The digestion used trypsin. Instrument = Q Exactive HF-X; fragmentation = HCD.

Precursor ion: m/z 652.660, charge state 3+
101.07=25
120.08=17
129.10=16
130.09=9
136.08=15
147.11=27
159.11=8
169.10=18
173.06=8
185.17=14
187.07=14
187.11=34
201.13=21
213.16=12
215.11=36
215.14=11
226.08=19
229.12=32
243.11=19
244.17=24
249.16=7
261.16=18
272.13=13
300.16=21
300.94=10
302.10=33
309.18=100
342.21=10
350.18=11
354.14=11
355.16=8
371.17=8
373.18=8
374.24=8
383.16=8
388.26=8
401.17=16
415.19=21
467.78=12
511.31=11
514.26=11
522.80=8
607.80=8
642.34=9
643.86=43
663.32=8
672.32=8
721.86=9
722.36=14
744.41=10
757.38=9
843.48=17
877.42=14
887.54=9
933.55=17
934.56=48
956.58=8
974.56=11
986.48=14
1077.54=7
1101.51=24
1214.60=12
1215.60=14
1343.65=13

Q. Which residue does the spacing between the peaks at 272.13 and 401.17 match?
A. With a residue mass of 129.04, glutamate (E) matches the gap of 129.04.

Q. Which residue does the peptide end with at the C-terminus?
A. Lysine (K)

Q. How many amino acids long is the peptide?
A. A total of 17 residues.

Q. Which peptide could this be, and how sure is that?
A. VDGEIVEIDTQDMHLNK
Probability correct: 0.99
Alternatives: none in contention

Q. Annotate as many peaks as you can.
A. 101.07 Imm-Q | 129.10 y1-18 | 130.09 y1-17 | 147.11 y1 | 187.11 a2 | 215.11 b2 | 261.16 y2 | 272.13 b3 | 300.16 internal-GEI | 302.10 internal-DGE | 342.21 internal-EIV | 373.18 a4 | 374.24 y3 | 383.16 b4-18 | 401.17 b4 | 415.19 internal-DGEI | 511.31 y4 | 514.26 b5 | 607.80 y10^2 | 642.34 y5 | 663.32 y11-18^2 | 672.32 y11^2 | 721.86 y12^2 | 722.36 y12^2 isotope | 757.38 y6 | 986.48 y8 | 1101.51 y9 | 1214.60 y10 | 1215.60 y10 isotope | 1343.65 y11

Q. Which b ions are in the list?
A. b2, b3, b4 and b5.

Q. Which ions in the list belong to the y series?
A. y1, y2, y3, y4, y5, y6, y8, y9, y10, y11 and y12.

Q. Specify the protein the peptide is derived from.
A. UvrABC system protein A (uvrA, A0A9Q3SZ75, Leuconostoc gasicomitatum), residues 181 to 197.

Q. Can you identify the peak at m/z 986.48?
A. At m/z 986.48: y8, corresponding to the last 8 residues (TQDMHLNK), charge 1+.